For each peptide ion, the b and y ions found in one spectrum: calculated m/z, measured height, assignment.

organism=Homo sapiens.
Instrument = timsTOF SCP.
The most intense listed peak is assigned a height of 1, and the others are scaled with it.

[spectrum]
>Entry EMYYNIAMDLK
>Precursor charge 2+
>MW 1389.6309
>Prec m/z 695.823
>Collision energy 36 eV
{260.197, 0.31} y2
{375.224, 0.29} y3
{424.154, 0.18} b3
{506.264, 0.10} y4
{577.301, 0.86} y5
{690.385, 0.20} y6
{804.428, 1.00} y7
{814.344, 0.28} b6
{967.492, 0.55} y8
{1016.422, 0.22} b8
{1130.555, 0.31} y9

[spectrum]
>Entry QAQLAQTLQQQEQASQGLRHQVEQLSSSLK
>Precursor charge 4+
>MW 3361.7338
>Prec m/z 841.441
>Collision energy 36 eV
{328.162, 0.36} b3
{441.246, 1.00} b4
{512.283, 0.54} b5
{640.341, 0.65} b6
{998.532, 0.16} y18 2+

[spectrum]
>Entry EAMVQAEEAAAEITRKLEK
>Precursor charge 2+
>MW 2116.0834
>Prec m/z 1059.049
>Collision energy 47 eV
{431.196, 0.80} b4
{517.334, 0.14} y4
{559.254, 0.83} b5
{630.292, 1.00} b6
{959.414, 0.22} b9
{1087.647, 0.71} y9

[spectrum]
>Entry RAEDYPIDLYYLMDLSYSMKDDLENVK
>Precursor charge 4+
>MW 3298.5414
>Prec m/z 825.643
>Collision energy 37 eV
{246.181, 0.35} y2
{318.143, 0.09} b5 2+
{360.224, 0.19} y3
{366.669, 0.36} b6 2+
{423.211, 0.27} b7 2+
{472.215, 0.34} b4
{480.725, 1.00} b8 2+
{489.267, 0.33} y4
{537.267, 0.37} b9 2+
{546.274, 0.46} y9 2+
{602.351, 0.16} y5
{618.798, 0.42} b10 2+
{635.278, 0.96} b5
{671.321, 0.35} y11 2+
{700.330, 0.35} b11 2+
{714.837, 0.47} y12 2+
{717.378, 0.38} y6
{732.331, 0.25} b6
{771.379, 0.46} y13 2+
{828.893, 0.40} y14 2+
{832.405, 0.23} y7
{845.415, 0.27} b7
{894.413, 0.37} y15 2+
{950.955, 0.24} y16 2+
{960.442, 0.35} b8
{960.500, 0.09} y8
{979.964, 0.53} b16 2+
{1032.487, 0.37} y17 2+
{1073.526, 0.18} b9
{1114.019, 0.28} y18 2+
{1170.532, 0.42} b19 2+
{1178.572, 0.36} y10
{1228.074, 0.19} y20 2+
{1236.589, 0.31} b10
{1284.616, 0.38} y21 2+
{1341.635, 0.18} y11

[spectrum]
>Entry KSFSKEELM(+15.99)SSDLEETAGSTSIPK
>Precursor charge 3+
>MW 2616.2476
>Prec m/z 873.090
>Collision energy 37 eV
{244.166, 0.72} y2
{357.250, 0.59} y3
{545.329, 0.75} y5
{632.361, 0.37} y6
{689.383, 0.93} y7
{693.316, 1.00} b12 2+
{749.858, 0.82} b13 2+
{760.420, 0.43} y8
{814.380, 0.65} b14 2+
{861.468, 0.69} y9
{878.901, 0.51} b15 2+
{929.425, 0.49} b16 2+
{964.943, 0.44} b17 2+
{990.510, 0.33} y10
{1187.552, 0.45} b22 2+
{1232.637, 0.29} y12

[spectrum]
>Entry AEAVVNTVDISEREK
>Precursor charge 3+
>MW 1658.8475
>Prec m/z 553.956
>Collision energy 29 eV
{272.124, 0.43} b3
{276.155, 0.04} y2
{371.193, 0.04} b4
{381.211, 0.59} y6 2+
{432.257, 0.19} y3
{438.725, 0.43} y7 2+
{470.261, 0.45} b5
{488.259, 0.36} y8 2+
{538.783, 0.40} y9 2+
{561.299, 0.31} y4
{584.304, 0.60} b6
{595.804, 0.46} y10 2+
{645.338, 1.00} y11 2+
{648.331, 0.55} y5
{694.873, 0.45} y12 2+
{730.391, 0.70} y13 2+
{761.415, 0.29} y6
{794.912, 0.57} y14 2+
{876.442, 0.43} y7
{975.511, 0.36} y8
{1076.558, 0.20} y9
{1190.601, 0.28} y10
{1289.670, 0.08} y11

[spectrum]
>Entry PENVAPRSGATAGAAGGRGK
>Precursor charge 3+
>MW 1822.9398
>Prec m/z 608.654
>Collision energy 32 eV
{341.146, 0.57} b3
{440.214, 0.41} b4
{474.278, 0.48} y5
{511.251, 0.41} b5
{545.315, 0.49} y6
{604.805, 0.69} b13 2+
{608.304, 0.44} b6
{616.353, 0.60} y7
{640.323, 1.00} b14 2+
{673.374, 0.13} y8
{692.874, 0.65} y16 2+
{845.459, 0.05} y10
{979.496, 0.29} b10

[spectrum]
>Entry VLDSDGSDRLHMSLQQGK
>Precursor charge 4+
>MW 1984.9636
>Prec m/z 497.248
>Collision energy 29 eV
{328.187, 0.66} b3
{332.193, 0.25} y3
{473.217, 0.08} b9 2+
{530.246, 0.48} b5
{656.843, 0.83} y11 2+
{660.367, 0.53} y6
{700.359, 1.00} y12 2+
{786.383, 0.83} y14 2+
{791.408, 0.30} y7
{829.899, 0.82} y15 2+
{928.467, 0.20} y8

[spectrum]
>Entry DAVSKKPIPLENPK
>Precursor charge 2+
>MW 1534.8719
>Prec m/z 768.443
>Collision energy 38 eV
{244.166, 0.69} y2
{373.172, 0.51} b4
{487.251, 0.96} y4
{501.267, 0.42} b5
{629.362, 1.00} b6
{697.388, 0.48} y6
{907.525, 0.40} y8
{1035.620, 0.77} y9
{1250.747, 0.63} y11
{1292.721, 0.19} b12

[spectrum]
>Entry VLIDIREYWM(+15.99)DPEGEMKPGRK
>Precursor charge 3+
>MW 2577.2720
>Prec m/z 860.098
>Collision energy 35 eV
{358.715, 0.05} y6 2+
{423.237, 0.45} y7 2+
{441.271, 0.44} b4
{457.288, 0.42} y4
{564.795, 1.00} y10 2+
{585.383, 0.33} y5
{622.309, 0.70} y11 2+
{695.826, 0.65} y12 2+
{845.466, 0.17} y7
{870.398, 0.13} y14 2+

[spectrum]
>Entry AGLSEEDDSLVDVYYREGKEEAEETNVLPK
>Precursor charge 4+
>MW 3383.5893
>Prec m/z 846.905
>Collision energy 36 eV
{244.166, 0.79} y2
{329.182, 1.00} b4
{357.250, 0.75} y3
{458.225, 0.25} b5
{570.361, 0.80} y5
{587.267, 0.85} b6
{702.294, 0.65} b7
{722.370, 0.87} y13 2+
{817.321, 0.49} b8
{904.353, 0.68} b9
{929.494, 0.43} y8
{971.439, 0.86} b17 2+
{1000.531, 0.32} y9
{1135.053, 0.87} y19 2+

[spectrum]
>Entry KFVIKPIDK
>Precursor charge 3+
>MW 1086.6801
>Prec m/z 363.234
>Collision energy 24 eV
{262.140, 0.96} y2
{276.171, 0.45} b2
{357.231, 0.52} y6 2+
{357.239, 0.20} b6 2+
{375.224, 0.91} y3
{375.239, 1.00} b3
{471.295, 0.82} b8 2+
{472.277, 0.76} y4
{600.372, 0.93} y5
{713.456, 0.85} y6
{713.471, 0.90} b6

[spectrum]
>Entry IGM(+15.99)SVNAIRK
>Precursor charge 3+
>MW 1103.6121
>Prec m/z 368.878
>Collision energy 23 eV
{301.193, 1.00} y5 2+
{405.180, 0.54} b4
{487.335, 0.40} y4
{496.271, 0.60} y9 2+
{601.378, 0.49} y5
{700.446, 0.31} y6
{787.478, 0.45} y7